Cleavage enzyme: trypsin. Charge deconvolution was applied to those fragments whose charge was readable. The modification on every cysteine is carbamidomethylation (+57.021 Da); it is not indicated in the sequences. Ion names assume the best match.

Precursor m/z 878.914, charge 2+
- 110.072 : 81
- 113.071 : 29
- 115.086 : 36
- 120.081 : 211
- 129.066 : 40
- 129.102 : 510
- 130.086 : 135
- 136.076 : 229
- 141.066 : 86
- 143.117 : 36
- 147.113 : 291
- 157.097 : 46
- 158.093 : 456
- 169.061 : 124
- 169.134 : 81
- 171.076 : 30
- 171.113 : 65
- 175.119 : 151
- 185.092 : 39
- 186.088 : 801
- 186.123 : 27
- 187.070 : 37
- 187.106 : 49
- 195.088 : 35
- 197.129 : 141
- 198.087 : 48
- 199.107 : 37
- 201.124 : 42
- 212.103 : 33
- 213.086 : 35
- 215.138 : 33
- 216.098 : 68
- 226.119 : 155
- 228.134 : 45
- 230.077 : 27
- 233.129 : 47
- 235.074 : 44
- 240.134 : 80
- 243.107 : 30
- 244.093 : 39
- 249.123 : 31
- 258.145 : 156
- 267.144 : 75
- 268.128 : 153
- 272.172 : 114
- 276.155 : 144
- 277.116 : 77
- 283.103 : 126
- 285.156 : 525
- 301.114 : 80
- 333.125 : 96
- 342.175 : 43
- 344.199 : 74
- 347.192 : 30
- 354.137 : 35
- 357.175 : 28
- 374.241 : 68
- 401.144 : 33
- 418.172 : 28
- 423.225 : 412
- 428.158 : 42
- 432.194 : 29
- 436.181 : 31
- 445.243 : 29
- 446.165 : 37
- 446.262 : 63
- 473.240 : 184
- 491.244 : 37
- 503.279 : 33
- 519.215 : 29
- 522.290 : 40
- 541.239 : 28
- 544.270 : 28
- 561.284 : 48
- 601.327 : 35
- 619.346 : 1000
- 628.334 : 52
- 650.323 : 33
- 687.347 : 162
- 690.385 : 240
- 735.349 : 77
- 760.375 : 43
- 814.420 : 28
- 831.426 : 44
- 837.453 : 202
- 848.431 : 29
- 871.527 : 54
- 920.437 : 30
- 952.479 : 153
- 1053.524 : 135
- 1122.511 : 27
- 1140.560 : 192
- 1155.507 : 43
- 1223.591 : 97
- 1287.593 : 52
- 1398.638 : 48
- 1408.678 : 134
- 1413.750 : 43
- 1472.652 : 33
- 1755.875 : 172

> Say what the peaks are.
120.081	Imm-F
129.102	y1-H2O
130.086	y1-NH3
143.117	int. AV-CO
147.113	y1
157.097	int. VG
158.093	a2
169.061	b2-NH3
169.134	int. PV-CO
171.113	int. AV
186.088	b2
197.129	int. PV
228.134	int. AVG
235.074	int. M(+15.99)S
249.123	int. FE-CO
258.145	y2-H2O
267.144	b3-H2O
268.128	b3-NH3
276.155	y2
277.116	int. FE
285.156	b3
333.125	int. GQM(+15.99)
342.175	b4
344.199	int. PVF
423.225	y3
432.194	int. VGQM(+15.99)
473.240	int. PVFE
522.290	y4
619.346	y5
690.385	y6
837.453	y7
952.479	y8
1053.524	y9
1140.560	y10
1223.591	y11-CH4SO
1287.593	y11
1398.638	y12-NH3
1408.678	y13-CH4SO

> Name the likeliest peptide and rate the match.
NAVGQM(+15.99)STDFAPVFEK
Confidence: 99%